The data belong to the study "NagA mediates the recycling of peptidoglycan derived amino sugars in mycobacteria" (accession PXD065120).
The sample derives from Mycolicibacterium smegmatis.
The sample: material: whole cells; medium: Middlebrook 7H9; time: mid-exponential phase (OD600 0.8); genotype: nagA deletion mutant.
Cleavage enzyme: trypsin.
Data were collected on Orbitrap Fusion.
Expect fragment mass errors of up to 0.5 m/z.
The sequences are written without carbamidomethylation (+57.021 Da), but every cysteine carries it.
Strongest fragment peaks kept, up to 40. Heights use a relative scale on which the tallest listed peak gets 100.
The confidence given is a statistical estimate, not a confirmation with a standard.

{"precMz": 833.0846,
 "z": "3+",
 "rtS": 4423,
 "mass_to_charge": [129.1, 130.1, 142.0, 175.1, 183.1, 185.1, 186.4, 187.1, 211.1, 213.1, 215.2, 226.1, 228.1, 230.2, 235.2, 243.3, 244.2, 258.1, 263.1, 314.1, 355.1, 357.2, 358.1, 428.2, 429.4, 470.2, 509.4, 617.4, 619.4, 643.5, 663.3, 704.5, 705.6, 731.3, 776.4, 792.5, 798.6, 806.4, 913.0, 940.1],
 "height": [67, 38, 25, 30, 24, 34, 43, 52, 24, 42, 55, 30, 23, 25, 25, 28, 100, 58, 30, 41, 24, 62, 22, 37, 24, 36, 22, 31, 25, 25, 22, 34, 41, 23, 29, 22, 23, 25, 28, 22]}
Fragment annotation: {"y2": 244.2, "y3": 357.2, "y4": 470.2, "y6": 704.5, "y15^2": 798.6, "y18^2": 940.1, "b2": 129.1, "b3": 258.1, "b6": 619.4, "y2-H2O": 226.1, "a3": 230.2, "y3 13C": 358.1}
Assignment: AGEFDVIVAGGQESM(ox)SQAPHLLPK
How sure: 0.90
Intensity explained: 37%; Bond coverage: 8 of 23; Protein: Probable acetyl-CoA acetyltransferase (MSMEG_4920, A0R1Y7); Residues: 100-123; Protein's organism: Mycolicibacterium smegmatis; Neutral mass: 2496.232 Da; Residues the ladder does not order: A1-G2, F4-V6, I7-A9, G10-A18, P19-H20, P23-K24